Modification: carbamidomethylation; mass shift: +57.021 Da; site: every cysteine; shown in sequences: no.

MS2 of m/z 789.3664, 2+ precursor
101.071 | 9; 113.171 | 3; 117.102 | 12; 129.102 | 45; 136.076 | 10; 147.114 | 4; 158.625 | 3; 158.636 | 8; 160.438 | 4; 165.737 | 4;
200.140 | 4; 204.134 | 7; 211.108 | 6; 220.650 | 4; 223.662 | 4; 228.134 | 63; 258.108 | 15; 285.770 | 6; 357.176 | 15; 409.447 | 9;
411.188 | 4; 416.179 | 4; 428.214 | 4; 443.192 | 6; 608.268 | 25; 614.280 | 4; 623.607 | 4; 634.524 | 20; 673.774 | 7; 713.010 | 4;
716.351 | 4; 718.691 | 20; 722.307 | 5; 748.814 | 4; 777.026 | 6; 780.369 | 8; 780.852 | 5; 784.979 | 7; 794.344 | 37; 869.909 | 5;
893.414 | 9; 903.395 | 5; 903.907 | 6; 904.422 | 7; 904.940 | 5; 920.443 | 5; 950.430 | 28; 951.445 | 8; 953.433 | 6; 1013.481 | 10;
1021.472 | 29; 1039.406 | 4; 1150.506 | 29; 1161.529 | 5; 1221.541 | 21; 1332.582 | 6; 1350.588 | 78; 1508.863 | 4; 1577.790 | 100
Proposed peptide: VQEAEAGVWGMSEGK
Posterior probability: 0.99
Competing matches: nothing close
Modifications: none
Monoisotopic mass: 1576.7192 Da
Precursor error: -0.6 ppm
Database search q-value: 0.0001
From protein: EH domain-binding protein 1-like protein 1 (EHBP1L1, Q8N3D4)
Position in protein: 934-948
Species: Homo sapiens
Observed mass: 1576.718 Da
Order not fixed by the main ion series: V1-Q2, G10-E13
Annotated peaks:
1350.588	y13
228.134	b2
129.102	y1-H2O
794.344	y7
1021.472	y10
1150.506	y11
950.430	y9
608.268	y6
1221.541	y12
258.108	int(QE)
357.176	b3
101.071	imm. Q
893.414	y8
780.369	prec-H2O 2+
204.134	y2
1332.582	y13-H2O
211.108	b2-NH3
953.433	b9-NH3
780.852	prec-NH3 2+
428.214	b4
200.140	a2
411.188	b4-NH3
147.114	y1

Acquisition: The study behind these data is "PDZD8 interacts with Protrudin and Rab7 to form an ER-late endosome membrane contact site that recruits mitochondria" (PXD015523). Organism: Homo sapiens. The sample: strain: HCT116; material: cells; treatment: DSP crosslinking; extract: immunoprecipitation, on-bead tryptic digest. The digest was prepared with trypsin. The experiment used Q Exactive Plus as its mass spectrometer. Multiply charged fragments may be listed at their singly charged m/z, since the data were charge-deconvoluted.